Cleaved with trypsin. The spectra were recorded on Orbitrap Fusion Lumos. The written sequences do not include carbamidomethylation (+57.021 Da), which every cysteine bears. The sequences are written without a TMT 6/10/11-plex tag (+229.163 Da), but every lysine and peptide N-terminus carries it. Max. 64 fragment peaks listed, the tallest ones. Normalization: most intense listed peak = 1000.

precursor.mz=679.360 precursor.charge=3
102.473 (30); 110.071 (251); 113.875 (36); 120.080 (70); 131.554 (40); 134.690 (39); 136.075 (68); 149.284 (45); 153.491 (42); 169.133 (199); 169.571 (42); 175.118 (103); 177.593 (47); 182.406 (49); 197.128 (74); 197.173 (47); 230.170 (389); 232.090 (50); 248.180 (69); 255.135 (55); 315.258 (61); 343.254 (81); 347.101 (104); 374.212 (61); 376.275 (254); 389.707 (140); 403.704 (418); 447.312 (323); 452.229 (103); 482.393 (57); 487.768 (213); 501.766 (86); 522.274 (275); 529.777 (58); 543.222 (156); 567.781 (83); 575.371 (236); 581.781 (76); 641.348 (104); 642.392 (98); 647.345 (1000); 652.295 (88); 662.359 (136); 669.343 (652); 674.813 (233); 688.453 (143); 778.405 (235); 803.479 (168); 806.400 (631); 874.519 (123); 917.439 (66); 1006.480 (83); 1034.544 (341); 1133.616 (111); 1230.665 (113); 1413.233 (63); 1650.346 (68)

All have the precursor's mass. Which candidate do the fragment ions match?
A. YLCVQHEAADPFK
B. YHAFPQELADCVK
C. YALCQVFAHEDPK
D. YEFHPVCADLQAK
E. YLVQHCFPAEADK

Answer: D

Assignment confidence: secure, 99%
What each peak is: imm(H) 110.07 | imm(F) 120.08 | imm(Y) 136.08 | PV-CO internal 169.13 | PV internal 197.13 | whole tag 230.17 | CAD internal 347.10 | y1+ 376.28 | b4++ 403.70 | y2+ 447.31 | b5++ 452.23 | b6++ 501.77 | b2+ 522.27 | PVCAD internal 543.22 | y3+ 575.37 | b7++ 581.78 | a3+ 641.35 | b3+ 669.34 | b9++ 674.81 | y4+ 688.45 | a4+ 778.41 | y5+ 803.48 | b4+ 806.40 | y6+ 874.52 | y7+ 1034.54 | y8+ 1133.62 | y9+ 1230.67